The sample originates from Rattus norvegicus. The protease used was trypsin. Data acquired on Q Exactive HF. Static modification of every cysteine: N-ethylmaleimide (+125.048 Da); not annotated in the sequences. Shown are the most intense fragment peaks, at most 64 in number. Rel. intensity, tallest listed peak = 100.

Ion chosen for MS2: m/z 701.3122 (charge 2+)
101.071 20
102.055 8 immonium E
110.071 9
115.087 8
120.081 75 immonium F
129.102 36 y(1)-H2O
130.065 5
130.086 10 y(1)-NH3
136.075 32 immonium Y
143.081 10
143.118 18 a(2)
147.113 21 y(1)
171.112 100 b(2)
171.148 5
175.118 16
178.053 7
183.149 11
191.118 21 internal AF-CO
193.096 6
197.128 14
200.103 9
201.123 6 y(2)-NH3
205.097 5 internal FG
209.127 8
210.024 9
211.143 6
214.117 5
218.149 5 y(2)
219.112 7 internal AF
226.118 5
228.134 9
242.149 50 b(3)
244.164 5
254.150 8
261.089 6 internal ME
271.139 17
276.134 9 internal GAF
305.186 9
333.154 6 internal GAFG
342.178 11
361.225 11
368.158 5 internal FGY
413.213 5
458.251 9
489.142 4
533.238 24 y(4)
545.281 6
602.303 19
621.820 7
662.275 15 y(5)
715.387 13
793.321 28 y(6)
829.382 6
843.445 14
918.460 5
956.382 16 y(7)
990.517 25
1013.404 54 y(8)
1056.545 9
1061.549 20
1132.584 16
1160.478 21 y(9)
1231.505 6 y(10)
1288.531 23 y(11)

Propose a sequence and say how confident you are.
- IGAFGYMECSAK - near certain
Further peaks fit a co-eluting peptide: AAQAAFQLGSPWR, charge 2, m/z 701.87; its peaks: b(2) 143.081, y(1) 175.118, b(3) 271.139, b(4) 342.178, b(5) 413.213, y(3) 458.251, y(4) 545.281, y(5) 602.303, y(6) 715.387, y(7) 843.445, y(8) 990.517, y(9) 1061.549, y(10) 1132.584